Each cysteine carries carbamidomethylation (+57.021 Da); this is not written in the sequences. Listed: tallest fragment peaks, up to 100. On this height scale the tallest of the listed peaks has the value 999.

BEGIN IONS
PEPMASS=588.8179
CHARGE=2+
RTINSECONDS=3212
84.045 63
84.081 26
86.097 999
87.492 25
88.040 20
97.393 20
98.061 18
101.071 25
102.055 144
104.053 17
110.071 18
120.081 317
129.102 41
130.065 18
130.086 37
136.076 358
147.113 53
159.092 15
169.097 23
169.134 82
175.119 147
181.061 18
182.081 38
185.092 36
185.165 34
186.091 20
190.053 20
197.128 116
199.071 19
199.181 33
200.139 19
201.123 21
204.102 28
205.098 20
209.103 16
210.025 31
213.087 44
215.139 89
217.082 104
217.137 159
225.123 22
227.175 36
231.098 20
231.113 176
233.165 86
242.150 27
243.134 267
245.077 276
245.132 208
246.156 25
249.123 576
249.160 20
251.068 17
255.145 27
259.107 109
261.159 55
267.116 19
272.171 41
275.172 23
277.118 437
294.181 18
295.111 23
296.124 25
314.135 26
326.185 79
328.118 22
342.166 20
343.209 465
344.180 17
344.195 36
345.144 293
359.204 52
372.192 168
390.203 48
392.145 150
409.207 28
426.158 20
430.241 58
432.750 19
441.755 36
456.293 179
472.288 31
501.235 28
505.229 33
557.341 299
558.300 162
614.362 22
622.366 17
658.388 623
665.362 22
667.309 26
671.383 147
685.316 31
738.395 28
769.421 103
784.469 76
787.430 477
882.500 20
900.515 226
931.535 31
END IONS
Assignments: 84.05 (immonium E-H2O), 86.10 (immonium L/I), 102.06 (a1), 120.08 (immonium F), 169.10 (internal PA), 175.12 (y1), 197.13 (internal TL-H2O), 213.09 (internal ET-H2O), 215.14 (internal TL), 225.12 (internal LE-H2O), 231.10 (internal ET), 233.17 (internal FL-CO), 243.13 (internal LE), 246.16 (y2), 249.12 (a2), 259.11 (b2-H2O), 261.16 (internal FL), 277.12 (b2), 326.19 (y3-NH3), 343.21 (y3), 344.18 (internal LET), 372.19 (b3-H2O), 390.20 (b3), 441.76 (y8-H2O 2+), 456.29 (y4), 501.24 (b4-H2O), 557.34 (y5), 658.39 (y6), 769.42 (y7-H2O), 787.43 (y7), 882.50 (y8-H2O), 900.52 (y8)
Top candidate: EFLETTLPAR [99%]
Mods: none | Monoisotopic mass: 1175.6186 Da | Matched intensity: 63% | Species: Porites lobata | Observed mass: 1175.621 Da | Order not fixed by the main ion series: E1-F2

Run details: This sample is of Porites lobata origin. The sample: material: coral fragment; extract: host S9 post-mitochondrial protein fraction, tryptic digest. The digestion used trypsin. Mass spectrometer Q Exactive, fragmentation HCD.